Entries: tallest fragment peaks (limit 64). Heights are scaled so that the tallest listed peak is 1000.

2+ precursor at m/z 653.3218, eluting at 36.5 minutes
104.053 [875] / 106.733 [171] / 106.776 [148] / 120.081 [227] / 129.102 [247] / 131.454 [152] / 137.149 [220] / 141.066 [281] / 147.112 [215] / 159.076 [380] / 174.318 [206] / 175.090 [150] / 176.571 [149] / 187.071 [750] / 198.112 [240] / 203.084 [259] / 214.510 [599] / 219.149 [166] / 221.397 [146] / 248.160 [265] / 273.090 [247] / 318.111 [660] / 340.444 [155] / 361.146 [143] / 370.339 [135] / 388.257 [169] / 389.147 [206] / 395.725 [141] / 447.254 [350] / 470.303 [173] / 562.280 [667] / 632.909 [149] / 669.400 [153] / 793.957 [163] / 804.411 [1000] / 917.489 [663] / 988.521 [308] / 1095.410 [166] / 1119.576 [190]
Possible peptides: {"GEMAIK[+114.0317]DAQTK": "90%"}
Molecular formula: C54H92N14O21S
Error: +0.6 ppm
Cleavages seen: 8 of 10
Precursor neutral mass: 1304.629 Da
Order taken from the database: G1-E2, A8-Q9
Ions assigned: 147.11: y1, 248.16: y2, 447.25: y4, 562.28: y5, 804.41: y6, 917.49: y7, 988.52: y8, 1119.58: y9, 187.07: b2, 318.11: b3, 389.15: b4, 129.10: y1-18, 159.08: a2, 175.09: internal MA-28, 203.08: internal MA, 104.05: immonium M

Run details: The sample originates from Mus musculus. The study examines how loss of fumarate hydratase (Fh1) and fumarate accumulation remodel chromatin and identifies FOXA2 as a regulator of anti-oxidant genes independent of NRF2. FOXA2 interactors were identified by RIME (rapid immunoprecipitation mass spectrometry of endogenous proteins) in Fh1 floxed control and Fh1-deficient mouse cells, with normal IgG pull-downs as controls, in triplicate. Experimental condition: strain: Fh1-/- clone 1 cell line; material: cells; genotype: Fh1 knockout; time: 48 hours culture; extract: RIME immunoprecipitation, on-bead tryptic digest. The protein sample was treated with trypsin for digestion. Instrument: Q Exactive HF (fragmentation by HCD).